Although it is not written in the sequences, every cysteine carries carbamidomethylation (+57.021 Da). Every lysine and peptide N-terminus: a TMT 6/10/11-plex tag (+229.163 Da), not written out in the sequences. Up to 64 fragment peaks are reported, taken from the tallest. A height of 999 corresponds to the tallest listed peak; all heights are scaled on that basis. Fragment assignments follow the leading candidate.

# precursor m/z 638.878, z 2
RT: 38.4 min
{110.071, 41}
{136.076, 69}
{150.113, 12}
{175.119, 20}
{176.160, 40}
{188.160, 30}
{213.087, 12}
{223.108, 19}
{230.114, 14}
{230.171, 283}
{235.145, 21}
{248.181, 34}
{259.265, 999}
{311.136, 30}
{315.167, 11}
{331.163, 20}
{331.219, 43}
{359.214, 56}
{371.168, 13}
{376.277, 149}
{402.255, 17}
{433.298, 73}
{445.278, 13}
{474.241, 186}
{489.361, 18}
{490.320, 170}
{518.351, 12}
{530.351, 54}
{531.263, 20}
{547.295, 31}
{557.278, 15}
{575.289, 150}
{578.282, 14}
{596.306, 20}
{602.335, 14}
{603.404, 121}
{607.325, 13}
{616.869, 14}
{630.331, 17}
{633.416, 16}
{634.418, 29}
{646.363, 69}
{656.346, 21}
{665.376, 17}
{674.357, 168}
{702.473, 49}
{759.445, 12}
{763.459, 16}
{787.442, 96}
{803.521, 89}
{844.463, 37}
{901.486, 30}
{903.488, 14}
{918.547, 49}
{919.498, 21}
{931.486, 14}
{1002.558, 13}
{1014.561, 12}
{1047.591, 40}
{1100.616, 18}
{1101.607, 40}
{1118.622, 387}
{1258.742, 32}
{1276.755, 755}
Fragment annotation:
376.277  y(1)
433.298  y(2)
490.320  y(3)
603.404  y(4)
702.473  y(5)
803.521  y(6)
918.547  y(7)
359.214  b(1)
474.241  b(2)
575.289  b(3)
674.357  b(4)
787.442  b(5)
844.463  b(6)
901.486  b(7)
557.278  b(3)-H2O
656.346  b(4)-H2O
331.219  a(1)
547.295  a(3)
646.363  a(4)
759.445  a(5)
1276.755  parent
230.171  tag ion
Interpretation: EDTVIGGK (very strong, 99%)
PTMs: only the fixed ones; Molecular formula: C50[13C]8H99N11[15N]2O18; Cleavages seen: 7 of 7; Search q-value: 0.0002; Taxon: Bacillus subtilis; Neutral mass: 1275.741 Da

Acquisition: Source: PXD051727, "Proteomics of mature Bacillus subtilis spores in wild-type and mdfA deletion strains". Taxon: Bacillus subtilis PY79. Sample details: strain: PY79; material: mature spores; extract: high pH reversed-phase peptide fraction; fraction: 2. Protease used: trypsin. Note that the instrument was Orbitrap Fusion.